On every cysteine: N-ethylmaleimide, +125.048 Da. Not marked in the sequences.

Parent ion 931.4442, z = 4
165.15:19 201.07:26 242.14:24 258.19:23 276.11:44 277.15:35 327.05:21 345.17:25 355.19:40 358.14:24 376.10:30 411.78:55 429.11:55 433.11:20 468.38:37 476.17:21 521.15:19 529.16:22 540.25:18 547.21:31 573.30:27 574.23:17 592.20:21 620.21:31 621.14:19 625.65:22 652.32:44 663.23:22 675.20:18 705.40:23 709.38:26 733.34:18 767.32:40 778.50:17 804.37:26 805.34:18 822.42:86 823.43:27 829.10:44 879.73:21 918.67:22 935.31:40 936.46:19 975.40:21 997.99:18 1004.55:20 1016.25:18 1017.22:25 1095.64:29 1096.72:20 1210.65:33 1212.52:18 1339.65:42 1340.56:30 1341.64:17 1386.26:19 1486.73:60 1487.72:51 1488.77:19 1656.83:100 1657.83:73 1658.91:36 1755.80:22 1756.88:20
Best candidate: FQSSAVMALQEACEAYLVGLFEDTNLCAIHAK, probability 90%
Modifications: only the fixed ones; Chemical formula: C165H252N40O52S3; Intensity explained: 57%; Bonds covered: 14 of 31; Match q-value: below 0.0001; Measured neutral mass: 3721.748 Da; Stretches of unproven order: F1-Q2, S3-A5, M7-A8, L9-Y16, G19-L20, T24-L26, C27-A28, H30-K32
Assigned peaks:
201.07,y2-NH3
258.19,b2-H2O
276.11,b2
345.17,b3-H2O
355.19,y3
411.78,b8^2
433.11,b4-NH3
468.38,y4
521.15,b5
620.21,b6
733.34,b7-H2O
767.32,y6
804.37,b8-H2O
822.42,b8
823.43,b8 13C
829.10,y14^2
935.31,y16^2
975.40,b17-H2O^2
1095.64,y9
1096.72,y9 13C
1210.65,y10
1339.65,y11
1340.56,y11 13C
1486.73,y12
1487.72,y12 13C
1656.83,y14
1657.83,y14 13C
1755.80,y15
1756.88,y15 13C

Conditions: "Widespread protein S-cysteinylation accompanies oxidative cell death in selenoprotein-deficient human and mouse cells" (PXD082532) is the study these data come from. The study's record names Homo sapiens and Mus musculus. The study asks whether disrupting selenocysteine metabolism upstream of GPX4 drives oxidative cell death, measuring protein S-cysteinylation. PSTK-knockout human HT-1080 cells and Txnrd1-knockout mouse Pfa1 cells were treated with or without buthionine sulfoximine to deplete glutathione, in the presence of liproxstatin-1, and cysteinylated, NEM-capped and unmodified cysteines were quantified in the same run. Experimental condition: extract: in-gel tryptic digest. Digestion protease: trypsin. MS instrument: Orbitrap Fusion Lumos | fragmentation: HCD. MS2 resolution: low (0.5 m/z tolerance).